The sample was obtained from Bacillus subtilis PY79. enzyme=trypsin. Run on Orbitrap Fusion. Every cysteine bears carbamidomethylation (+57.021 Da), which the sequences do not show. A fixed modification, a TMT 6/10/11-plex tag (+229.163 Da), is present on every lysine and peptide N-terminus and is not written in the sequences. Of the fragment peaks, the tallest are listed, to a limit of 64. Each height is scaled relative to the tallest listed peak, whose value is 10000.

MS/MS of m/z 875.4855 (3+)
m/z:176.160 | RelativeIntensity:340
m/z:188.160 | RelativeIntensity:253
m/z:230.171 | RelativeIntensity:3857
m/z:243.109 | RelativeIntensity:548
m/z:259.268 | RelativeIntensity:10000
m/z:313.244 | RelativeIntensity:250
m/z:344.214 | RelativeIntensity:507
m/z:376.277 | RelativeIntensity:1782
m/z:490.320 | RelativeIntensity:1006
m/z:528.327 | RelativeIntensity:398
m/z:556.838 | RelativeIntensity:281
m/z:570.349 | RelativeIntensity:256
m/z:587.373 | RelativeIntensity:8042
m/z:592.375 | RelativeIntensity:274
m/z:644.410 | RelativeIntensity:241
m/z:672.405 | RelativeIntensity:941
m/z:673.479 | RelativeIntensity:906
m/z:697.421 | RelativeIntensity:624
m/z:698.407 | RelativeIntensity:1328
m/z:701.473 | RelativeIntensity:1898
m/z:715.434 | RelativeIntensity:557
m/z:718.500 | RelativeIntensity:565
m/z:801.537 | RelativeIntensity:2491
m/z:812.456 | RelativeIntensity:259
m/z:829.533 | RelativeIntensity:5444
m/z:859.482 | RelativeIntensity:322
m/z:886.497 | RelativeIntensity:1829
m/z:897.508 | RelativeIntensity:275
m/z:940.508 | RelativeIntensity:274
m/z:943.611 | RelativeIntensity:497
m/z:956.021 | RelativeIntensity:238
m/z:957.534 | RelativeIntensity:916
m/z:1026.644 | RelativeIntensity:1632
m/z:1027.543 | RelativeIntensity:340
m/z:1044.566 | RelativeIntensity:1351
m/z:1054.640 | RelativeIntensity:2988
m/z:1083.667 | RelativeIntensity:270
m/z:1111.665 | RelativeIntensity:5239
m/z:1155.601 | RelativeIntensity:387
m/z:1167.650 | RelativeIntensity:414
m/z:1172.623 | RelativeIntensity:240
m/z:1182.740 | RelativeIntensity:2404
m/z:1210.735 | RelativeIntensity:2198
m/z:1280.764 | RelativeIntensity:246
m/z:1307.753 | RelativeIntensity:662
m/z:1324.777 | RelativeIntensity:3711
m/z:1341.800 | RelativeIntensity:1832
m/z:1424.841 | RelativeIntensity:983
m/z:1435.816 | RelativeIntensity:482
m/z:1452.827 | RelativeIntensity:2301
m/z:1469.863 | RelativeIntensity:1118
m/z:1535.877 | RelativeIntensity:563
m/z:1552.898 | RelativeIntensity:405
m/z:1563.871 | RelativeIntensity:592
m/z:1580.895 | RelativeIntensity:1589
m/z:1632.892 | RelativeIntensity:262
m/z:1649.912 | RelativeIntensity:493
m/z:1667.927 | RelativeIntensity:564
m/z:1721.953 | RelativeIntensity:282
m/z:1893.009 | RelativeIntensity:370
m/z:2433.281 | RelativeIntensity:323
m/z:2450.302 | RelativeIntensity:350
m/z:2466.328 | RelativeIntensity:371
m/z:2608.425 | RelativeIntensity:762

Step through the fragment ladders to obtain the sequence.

Precursor m/z 875.4855, charge 3+, neutral mass 2623.435 Da.

y ions in order from the C-terminus, measured from water plus a proton (19.018):
y1 376.277: +357.259 = K(+229.16)
y2 490.320: +114.043 = N
y3 587.373: +97.053 = P
y4 715.434: +128.061 = Q
y6 886.497: +171.063 = maybe G + N; order not shown
y7 957.534: +71.037 = A
y8 1044.566: +87.032 = S
y9 1172.623: +128.057 = Q
The gap from the last y ion to the whole peptide (MH+) is 1451.82, which corresponds to a gap, not read here

b ladder, read from the N-terminal end, beginning with a proton (1.007):
b1 344.214: +343.207 = N with the terminal +229.16
b2 701.473: +357.259 = K(+229.16)
b3 829.533: +128.060 = Q
b5 1054.640: +225.107 = maybe P + Q; order not shown
b6 1111.665: +57.025 = G
b7 1210.735: +99.070 = V
b8 1324.777: +114.042 = N
b9 1452.827: +128.050 = Q
b10 1580.895: +128.068 = Q
b11 1667.927: +87.032 = S

What the steps support is NKQ{225.107}GVNQQSA{171.063}QPNK; they leave the rest open.

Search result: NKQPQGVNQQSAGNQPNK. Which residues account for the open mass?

225.107 = PQ (calculated 225.111)
171.063 = GN (calculated 171.064)
The whole peptide comes to 2623.440 Da, against 2623.435 measured.

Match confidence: 0.99
Explained peaks: 587.373: y3, 829.533: b3, 1111.665: b6, 230.171: tag ion, 1324.777: b8, 1054.640: b5, 801.537: a3, 1182.740: a7, 1452.827: b9, 1210.735: b7, 701.473: b2, 886.497: y6, 376.277: y1, 1026.644: a5, 1580.895: b10, 1044.566: y8, 698.407: y4-NH3, 490.320: y2, 1424.841: a9, 957.534: y7, 673.479: a2, 1307.753: b8-NH3, 697.421: y4-H2O, 1563.871: b10-NH3, 1667.927: b11, 715.434: y4, 243.109: int NQ, 344.214: b1, 1649.912: b11-H2O, 1435.816: b9-NH3, 1552.898: a10, 1155.601: y9-NH3, 1893.009: b14-NH3, 1027.543: y8-NH3, 940.508: y7-NH3, 1083.667: a6, 812.456: y5-NH3, 570.349: y3-NH3, 1172.623: y9